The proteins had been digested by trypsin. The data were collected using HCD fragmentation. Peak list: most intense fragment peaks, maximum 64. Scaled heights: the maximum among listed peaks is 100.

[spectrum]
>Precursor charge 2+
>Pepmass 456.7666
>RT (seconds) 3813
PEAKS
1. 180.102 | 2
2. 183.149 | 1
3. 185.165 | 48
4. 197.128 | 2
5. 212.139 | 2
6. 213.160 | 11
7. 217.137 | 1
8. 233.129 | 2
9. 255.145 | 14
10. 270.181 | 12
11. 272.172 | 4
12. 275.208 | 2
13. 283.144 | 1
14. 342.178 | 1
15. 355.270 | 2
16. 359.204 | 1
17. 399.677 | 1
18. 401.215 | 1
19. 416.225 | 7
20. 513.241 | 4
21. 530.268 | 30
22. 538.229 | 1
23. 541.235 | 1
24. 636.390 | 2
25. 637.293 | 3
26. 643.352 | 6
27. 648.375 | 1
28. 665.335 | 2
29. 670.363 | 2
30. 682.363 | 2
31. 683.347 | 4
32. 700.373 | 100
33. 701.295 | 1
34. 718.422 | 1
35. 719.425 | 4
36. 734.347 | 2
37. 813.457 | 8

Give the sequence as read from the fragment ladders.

Taking the precursor at m/z 456.7666 with its charge of 2+, we get a neutral mass of 911.519 Da.

With water plus a proton (19.018) as the starting point, the y ladder from the C-terminus reads:
y2 272.172: +253.154 = a gap (could be P + R, in either order)
y3 359.204: +87.032 = S
y4 416.225: +57.021 = G
y5 530.268: +114.043 = N
y6 643.352: +113.084 = L/I
y7 700.373: +57.021 = G
y8 813.457: +113.084 = L/I
Beyond the last y ion, up to the whole peptide (MH+): 99.07 = V

b ions: N-terminus first, starting mass one proton (1.007):
b2 213.160: +212.153 = a gap (could be L/I + V, in either order)
b3 270.181: +57.021 = G

Together the steps give VLGLNGS{253.154}, with each open stretch written as its mass. Any L could be I.

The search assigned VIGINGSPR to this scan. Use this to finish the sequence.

The gap of 253.154 is PR, calculated 253.154.
The whole peptide comes to 911.519 Da, against 911.519 measured.

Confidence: 0.99
Labelled peaks:
272.172,y2
359.204,y3
416.225,y4
530.268,y5
643.352,y6
700.373,y7
813.457,y8
213.160,b2
270.181,b3
255.145,y2-NH3
342.178,y3-NH3
513.241,y5-NH3
682.363,y7-H2O
683.347,y7-NH3
185.165,a2